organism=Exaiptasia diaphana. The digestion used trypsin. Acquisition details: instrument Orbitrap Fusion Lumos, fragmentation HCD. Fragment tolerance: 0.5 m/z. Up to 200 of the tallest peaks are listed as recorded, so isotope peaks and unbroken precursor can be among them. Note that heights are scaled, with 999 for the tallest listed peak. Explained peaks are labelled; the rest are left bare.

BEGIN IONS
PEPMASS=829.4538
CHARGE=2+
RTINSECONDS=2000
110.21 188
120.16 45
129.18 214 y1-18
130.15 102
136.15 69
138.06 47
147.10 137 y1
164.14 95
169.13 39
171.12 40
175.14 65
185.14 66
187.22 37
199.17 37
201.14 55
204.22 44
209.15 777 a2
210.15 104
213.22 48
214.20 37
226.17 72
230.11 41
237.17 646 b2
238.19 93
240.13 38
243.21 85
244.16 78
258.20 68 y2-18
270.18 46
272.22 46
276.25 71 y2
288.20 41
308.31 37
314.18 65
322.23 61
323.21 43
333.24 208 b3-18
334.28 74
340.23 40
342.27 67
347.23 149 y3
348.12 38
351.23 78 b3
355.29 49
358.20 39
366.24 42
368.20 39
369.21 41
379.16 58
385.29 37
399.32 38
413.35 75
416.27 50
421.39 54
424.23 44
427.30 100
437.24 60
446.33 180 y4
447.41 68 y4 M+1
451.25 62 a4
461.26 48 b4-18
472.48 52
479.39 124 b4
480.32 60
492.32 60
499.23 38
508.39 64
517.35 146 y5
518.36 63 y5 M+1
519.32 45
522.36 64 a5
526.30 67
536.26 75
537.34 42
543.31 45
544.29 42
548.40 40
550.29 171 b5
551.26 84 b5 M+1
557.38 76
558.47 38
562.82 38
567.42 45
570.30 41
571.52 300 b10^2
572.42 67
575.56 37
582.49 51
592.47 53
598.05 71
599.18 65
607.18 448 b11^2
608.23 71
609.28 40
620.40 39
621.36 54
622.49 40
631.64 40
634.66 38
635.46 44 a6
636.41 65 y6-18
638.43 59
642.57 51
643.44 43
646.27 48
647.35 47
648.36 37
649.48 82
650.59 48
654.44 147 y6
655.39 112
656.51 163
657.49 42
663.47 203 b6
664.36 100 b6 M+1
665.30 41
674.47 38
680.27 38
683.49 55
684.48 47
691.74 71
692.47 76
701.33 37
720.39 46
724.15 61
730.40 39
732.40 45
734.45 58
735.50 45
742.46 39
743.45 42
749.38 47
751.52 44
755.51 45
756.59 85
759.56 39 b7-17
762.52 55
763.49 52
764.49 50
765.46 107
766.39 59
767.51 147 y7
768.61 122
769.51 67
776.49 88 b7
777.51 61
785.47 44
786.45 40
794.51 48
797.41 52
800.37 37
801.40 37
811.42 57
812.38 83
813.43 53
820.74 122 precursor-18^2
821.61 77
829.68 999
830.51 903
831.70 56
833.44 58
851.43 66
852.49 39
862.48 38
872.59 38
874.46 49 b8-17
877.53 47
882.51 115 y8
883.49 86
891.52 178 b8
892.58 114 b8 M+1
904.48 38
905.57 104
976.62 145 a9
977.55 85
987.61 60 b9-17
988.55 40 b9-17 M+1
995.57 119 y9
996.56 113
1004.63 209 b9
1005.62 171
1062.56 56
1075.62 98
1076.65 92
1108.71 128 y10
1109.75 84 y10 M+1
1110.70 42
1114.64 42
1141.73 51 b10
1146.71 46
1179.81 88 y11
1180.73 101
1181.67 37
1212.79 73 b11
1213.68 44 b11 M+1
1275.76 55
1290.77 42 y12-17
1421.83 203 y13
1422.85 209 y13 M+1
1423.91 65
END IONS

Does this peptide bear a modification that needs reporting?
Negative.

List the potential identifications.
HVNQALIDLHAVAEK (99%)